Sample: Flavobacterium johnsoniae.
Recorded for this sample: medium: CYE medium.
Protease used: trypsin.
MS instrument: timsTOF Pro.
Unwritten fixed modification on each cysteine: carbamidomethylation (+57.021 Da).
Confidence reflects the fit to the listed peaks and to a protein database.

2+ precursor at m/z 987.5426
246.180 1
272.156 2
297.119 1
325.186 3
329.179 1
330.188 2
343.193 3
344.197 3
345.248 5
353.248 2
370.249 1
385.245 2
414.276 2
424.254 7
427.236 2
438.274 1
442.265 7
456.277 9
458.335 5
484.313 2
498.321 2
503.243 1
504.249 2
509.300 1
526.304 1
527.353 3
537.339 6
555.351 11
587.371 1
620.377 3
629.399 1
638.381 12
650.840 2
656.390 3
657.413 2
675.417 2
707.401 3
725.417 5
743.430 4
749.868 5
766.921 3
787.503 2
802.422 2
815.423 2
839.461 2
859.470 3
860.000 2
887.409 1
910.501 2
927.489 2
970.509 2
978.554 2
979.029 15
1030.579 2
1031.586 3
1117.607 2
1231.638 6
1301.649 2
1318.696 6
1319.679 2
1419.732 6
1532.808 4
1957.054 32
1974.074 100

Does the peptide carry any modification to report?
None to report.

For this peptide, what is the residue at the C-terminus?
Lysine, symbol K.

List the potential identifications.
VGTIALTSNSNELSEIVVK (very strong, 99%)

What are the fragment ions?
246.180 = y2, 345.248 = y3, 424.254 = b5-H2O, 442.265 = b5, 458.335 = y4, 527.353 = a6, 537.339 = b6-H2O, 555.351 = b6, 587.371 = y5, 638.381 = b7-H2O, 650.840 = y12-H2O++, 656.390 = b7, 725.417 = b8-H2O, 743.430 = b8, 766.921 = y14++, 787.503 = y7, 802.422 = y15++, 839.461 = b9-H2O, 927.489 = b10-NH3, 978.554 = precursor-H2O++, 979.029 = precursor-NH3++, 1030.579 = y9, 1031.586 = y9 isotope, 1117.607 = y10, 1231.638 = y11, 1301.649 = y12-NH3, 1318.696 = y12, 1419.732 = y13, 1532.808 = y14, 1974.074 = precursor

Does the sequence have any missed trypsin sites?
None.

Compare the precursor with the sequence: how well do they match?
Theoretical m/z = 987.5413, thus error = +1.3 ppm.